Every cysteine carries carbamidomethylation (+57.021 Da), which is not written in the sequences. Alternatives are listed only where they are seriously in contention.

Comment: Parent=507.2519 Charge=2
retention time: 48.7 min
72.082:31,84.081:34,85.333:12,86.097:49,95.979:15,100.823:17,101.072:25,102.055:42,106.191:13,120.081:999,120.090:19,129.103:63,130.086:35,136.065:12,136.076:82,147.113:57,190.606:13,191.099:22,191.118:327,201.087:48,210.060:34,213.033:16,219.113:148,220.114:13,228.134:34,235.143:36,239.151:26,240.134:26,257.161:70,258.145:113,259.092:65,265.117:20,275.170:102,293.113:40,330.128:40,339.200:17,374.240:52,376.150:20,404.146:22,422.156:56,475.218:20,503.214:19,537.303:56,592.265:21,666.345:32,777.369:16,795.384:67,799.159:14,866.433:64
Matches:
- FAEEYVQK	99%
PTMs: none; Formula: C47H68N10O15; Calculated mass: 1012.4866 Da; Precursor error: +2.6 ppm; Backbone bonds with an ion: 7 of 7; Taxon: Caenorhabditis elegans; Precursor neutral mass: 1012.489 Da
Marked peaks: 72.082 immonium V, 84.081 immonium K-NH3, 101.072 immonium Q, 102.055 immonium E, 120.081 immonium F, 129.103 y1-H2O+, 130.086 y1-NH3+, 136.076 immonium Y, 147.113 y1+, 191.118 a2+, 201.087 internal AE, 219.113 b2+, 228.134 internal VQ, 257.161 y2-H2O+, 258.145 y2-NH3+, 259.092 internal EE, 265.117 internal EY-CO, 275.170 y2+, 293.113 internal EY, 330.128 internal AEE, 374.240 y3+, 404.146 internal EEY-H2O, 422.156 internal EEY, 537.303 y4+, 666.345 y5+, 777.369 y6-H2O+, 795.384 y6+, 866.433 y7+

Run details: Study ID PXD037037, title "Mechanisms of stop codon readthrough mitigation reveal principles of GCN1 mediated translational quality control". Species in the dataset: Caenorhabditis elegans and Homo sapiens. Protein digestion was performed with trypsin. Instrument: Q Exactive HF (fragmentation by HCD).